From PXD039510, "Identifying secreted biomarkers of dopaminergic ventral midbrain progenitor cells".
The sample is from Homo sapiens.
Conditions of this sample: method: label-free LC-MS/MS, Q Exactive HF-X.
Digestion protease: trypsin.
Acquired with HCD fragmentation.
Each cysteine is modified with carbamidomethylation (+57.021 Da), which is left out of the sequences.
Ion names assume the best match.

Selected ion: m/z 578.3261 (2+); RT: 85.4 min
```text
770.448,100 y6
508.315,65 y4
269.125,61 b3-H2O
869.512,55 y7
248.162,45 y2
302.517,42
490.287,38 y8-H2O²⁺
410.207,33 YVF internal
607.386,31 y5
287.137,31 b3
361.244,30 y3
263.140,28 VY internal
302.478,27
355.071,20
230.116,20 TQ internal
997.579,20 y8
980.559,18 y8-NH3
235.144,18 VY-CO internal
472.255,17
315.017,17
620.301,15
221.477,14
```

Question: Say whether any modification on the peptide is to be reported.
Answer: No modification to report.

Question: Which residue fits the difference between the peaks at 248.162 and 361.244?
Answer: Delta = 113.082; match: leucine or isoleucine (L/I) (residue mass 113.084).

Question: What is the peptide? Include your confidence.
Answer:
1) GTQVYVFLTK [99%]